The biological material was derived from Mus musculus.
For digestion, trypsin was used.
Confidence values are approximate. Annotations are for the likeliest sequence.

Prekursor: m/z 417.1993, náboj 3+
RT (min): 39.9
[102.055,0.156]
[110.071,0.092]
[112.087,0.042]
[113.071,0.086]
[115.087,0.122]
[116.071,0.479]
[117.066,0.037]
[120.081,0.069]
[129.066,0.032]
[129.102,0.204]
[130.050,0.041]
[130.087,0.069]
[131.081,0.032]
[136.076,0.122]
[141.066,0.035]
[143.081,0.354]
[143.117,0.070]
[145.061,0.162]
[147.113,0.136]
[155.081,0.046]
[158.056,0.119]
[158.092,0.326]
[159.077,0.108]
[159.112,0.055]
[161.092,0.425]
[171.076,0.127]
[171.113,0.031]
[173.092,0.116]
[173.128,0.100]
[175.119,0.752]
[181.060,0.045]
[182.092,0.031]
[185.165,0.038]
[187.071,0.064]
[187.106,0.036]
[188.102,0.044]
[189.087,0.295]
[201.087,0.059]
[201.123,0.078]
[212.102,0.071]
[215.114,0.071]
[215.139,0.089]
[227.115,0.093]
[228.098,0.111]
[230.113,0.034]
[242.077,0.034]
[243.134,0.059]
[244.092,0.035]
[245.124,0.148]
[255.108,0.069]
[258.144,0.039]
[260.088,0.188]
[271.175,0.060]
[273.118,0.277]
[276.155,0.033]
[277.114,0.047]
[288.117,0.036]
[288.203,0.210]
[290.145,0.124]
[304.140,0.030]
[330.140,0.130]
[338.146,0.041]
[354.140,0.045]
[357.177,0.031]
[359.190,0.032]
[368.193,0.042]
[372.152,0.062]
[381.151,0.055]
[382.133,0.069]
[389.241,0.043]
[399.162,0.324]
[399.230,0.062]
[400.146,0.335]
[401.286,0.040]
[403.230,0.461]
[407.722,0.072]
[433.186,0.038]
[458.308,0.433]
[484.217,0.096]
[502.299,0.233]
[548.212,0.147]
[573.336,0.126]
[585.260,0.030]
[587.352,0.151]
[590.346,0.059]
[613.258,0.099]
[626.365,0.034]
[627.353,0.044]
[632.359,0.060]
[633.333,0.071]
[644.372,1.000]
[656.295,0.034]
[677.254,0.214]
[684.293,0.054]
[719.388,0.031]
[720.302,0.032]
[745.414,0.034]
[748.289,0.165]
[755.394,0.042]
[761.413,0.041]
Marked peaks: y1+ +R = 175.12 | y2+ +D = 290.15 | y3+ +L = 403.23 | y4+ +V = 502.30 | y5+ +A = 573.34 | b2+ +RM[Oxidation] = 304.14 | b3+ +E = 433.19 | b4+ +D = 548.21 | b5+ +E = 677.25 | b6+ +A = 748.29 | y1-NH3+ = 158.09 | y2-NH3+ = 273.12 | b4-CH4SO+ = 484.22 | b5-CH4SO+ = 613.26 | b6-CH4SO+ = 684.29 | a6+ = 720.30 | immonium E = 102.06 | immonium R-NH3 = 112.09
Likeliest peptide: RM[Oxidation]EDEAVLDR (99%)
Monoisotopic mass: 1248.5769 Da | Error: -0.6 ppm | Backbone bonds with an ion: 8 of 9 | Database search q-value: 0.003 | Protein: Solute carrier family 4 (anion exchanger), member 4 (Slc4a4, A0A571BE55) | Residues: 35-44 | Neutral mass: 1248.576 Da | Stretches of unproven order: R1-M2